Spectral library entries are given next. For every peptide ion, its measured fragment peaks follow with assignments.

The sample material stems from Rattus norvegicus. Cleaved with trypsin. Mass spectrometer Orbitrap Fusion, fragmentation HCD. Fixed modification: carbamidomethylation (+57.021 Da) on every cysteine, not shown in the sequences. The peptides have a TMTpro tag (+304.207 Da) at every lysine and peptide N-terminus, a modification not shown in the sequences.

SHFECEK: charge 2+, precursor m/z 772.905
{120.214, 0.039}; {120.554, 0.036}; {122.345, 0.039}; {124.256, 0.048}
{139.441, 0.039}; {146.392, 0.049}; {152.230, 0.047}; {165.680, 0.047}
{173.499, 0.453}; {175.119, 0.060}; {212.288, 0.046}; {215.943, 0.047}
{230.170, 0.423}; {232.177, 0.071}; {233.180, 0.143}; {233.568, 0.059}
{242.021, 0.054}; {250.352, 0.051}; {255.146, 0.063}; {264.677, 0.061}
{272.171, 0.051}; {305.214, 0.245} (tag ion); {310.069, 0.054}; {321.347, 0.061}
{323.225, 0.075}; {339.398, 0.052}; {348.256, 0.117}; {364.252, 0.084} (a1)
{371.901, 0.061}; {388.288, 0.094}; {392.246, 0.395} (b1); {420.241, 0.067}
{421.774, 0.057}; {428.490, 0.053}; {451.320, 0.481} (y1); {456.751, 0.070}
{462.996, 0.064}; {478.577, 0.060}; {493.320, 0.066}; {499.297, 0.078}
{501.310, 0.095} (a2); {511.294, 0.072} (b2-H2O); {518.309, 0.119}; {529.305, 0.551} (b2)
{570.807, 0.301}; {571.024, 0.063}; {577.784, 0.094}; {580.362, 0.107} (y2)
{636.804, 0.070}; {648.379, 0.125} (a3); {658.327, 0.056}; {676.373, 0.321} (b3)
{679.236, 0.078}; {693.879, 0.084}; {711.414, 0.199}; {740.392, 0.317} (y3)
{763.898, 0.261} (parent-H2O++); {765.542, 0.061}; {805.415, 0.367} (b4); {814.441, 0.134}
{816.444, 0.071}; {869.435, 0.268} (y4); {965.446, 0.077} (b5); {977.163, 0.081}
{978.497, 0.139}; {979.166, 0.088}; {1015.502, 0.070}; {1016.502, 0.366} (y5)
{1094.486, 0.213} (b6); {1112.501, 0.093}; {1142.009, 0.079}; {1153.562, 0.283} (y6)
{1240.597, 0.115}; {1315.638, 0.146}; {1367.648, 0.092}; {1371.654, 0.082}
{1372.664, 0.086}; {1383.664, 0.436}; {1384.665, 1.000}; {1387.672, 0.422}
{1388.676, 0.653}; {1389.682, 0.876}; {1409.310, 0.074}; {1413.665, 0.072}
P(correct): 0.99

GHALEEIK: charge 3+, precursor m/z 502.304
{156.077, 0.011}; {157.134, 0.038} (internal-AL-CO); {173.502, 0.012}; {175.119, 0.028}
{185.128, 0.024} (internal-AL); {197.128, 0.021}; {209.103, 0.010} (internal-HA); {215.139, 0.034} (internal-LE-CO)
{227.121, 0.020}; {230.170, 0.054}; {231.098, 0.015} (internal-EE-CO); {233.180, 0.015}
{235.652, 0.018}; {236.154, 0.470}; {241.082, 0.014} (internal-EE-H2O); {243.134, 0.030} (internal-LE)
{249.649, 0.038}; {250.151, 1.000} (b2++); {259.093, 0.023} (internal-EE); {271.672, 0.078}
{285.670, 0.420} (b3++); {305.215, 0.050} (tag ion); {322.241, 0.011}; {323.225, 0.020}
{328.214, 0.074}; {332.204, 0.015}; {342.212, 0.095} (b4++); {362.236, 0.234} (b1)
{372.177, 0.018} (internal-LEE); {388.288, 0.015}; {392.736, 0.013}; {406.733, 0.096} (b5++)
{450.318, 0.011}; {451.320, 0.324} (y1); {471.254, 0.046} (b6++); {471.300, 0.085} (a2)
{499.295, 0.274} (b2); {542.337, 0.041} (a3); {564.404, 0.121} (y2); {566.347, 0.013}
{570.332, 0.156} (b3); {675.436, 0.022} (y3-H2O); {683.416, 0.021} (b4); {693.447, 0.058} (y3)
{730.384, 0.011}; {804.478, 0.018} (y4-H2O); {812.460, 0.017} (b5); {822.489, 0.049} (y4)
{843.428, 0.015}; {848.449, 0.012}; {935.573, 0.010} (y5); {941.501, 0.010} (b6)
P(correct): 0.99